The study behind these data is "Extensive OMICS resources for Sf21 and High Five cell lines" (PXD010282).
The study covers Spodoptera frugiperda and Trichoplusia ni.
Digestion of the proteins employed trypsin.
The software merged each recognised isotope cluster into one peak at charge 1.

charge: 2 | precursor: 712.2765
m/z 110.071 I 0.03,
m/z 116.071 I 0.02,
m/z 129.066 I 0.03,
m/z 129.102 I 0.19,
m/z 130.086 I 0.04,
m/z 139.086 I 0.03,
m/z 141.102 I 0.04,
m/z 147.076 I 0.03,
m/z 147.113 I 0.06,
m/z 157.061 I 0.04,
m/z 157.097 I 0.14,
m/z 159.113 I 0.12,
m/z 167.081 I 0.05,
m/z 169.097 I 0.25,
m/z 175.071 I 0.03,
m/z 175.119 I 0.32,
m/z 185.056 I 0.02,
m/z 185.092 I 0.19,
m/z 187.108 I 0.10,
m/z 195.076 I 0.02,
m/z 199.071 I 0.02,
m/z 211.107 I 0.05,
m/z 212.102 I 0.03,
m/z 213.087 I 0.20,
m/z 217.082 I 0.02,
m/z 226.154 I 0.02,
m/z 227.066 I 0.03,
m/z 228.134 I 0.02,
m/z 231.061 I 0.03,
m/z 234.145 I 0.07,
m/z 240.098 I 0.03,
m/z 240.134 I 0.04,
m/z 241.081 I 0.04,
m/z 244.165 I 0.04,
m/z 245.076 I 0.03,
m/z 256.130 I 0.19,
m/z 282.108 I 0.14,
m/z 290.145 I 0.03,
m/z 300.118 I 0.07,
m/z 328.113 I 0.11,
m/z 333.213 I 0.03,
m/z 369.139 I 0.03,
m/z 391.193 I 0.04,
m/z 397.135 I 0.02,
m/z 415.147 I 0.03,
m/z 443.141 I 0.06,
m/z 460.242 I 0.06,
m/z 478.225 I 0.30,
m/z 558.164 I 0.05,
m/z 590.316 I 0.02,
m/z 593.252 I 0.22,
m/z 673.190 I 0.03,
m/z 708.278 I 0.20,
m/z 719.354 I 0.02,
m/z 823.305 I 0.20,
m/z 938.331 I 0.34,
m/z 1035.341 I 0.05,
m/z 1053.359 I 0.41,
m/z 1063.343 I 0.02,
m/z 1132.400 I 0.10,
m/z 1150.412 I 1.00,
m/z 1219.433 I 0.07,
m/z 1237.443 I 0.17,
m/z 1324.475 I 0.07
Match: VSSPDDDDDSTDR
Estimated confidence: secure, 99%
Chemical formula: C53H82N16O30
Calculated monoisotopic mass: 1422.5383 Da
Explained intensity: 84%
Bonds covered: 12 of 12
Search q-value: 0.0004
Protein match: E3 ubiquitin-protein ligase listerin (LOC126912747, A0A9R0EBW1)
Protein positions: 1015-1027
Precursor neutral mass: 1422.538 Da
Annotated peaks:
ion	m/z
int(SS-CO)	147.076
int(SS-H2O)	157.061
int(SP-CO)	157.097
a2+	159.113
int(SP-H2O)	167.081
b2-H2O+	169.097
int(SS)	175.071
y1+	175.119
int(SP)	185.092
b2+	187.108
int(TD-H2O)	199.071
int(PD)	213.087
int(TD)	217.082
int(DD)	231.061
b3-H2O+	256.130
int(SPD-H2O)	282.108
y2+	290.145
int(SPD)	300.118
int(PDD)	328.113
y3+	391.193
int(SPDD)	415.147
int(PDDD)	443.141
y4+	478.225
int(PDDDD)	558.164
y5+	593.252
int(PDDDDD)	673.190
y6+	708.278
y7+	823.305
y8+	938.331
y9-H2O+	1035.341
y9+	1053.359
y10-H2O+	1132.400
y10+	1150.412
y11-H2O+	1219.433
y11+	1237.443
y12+	1324.475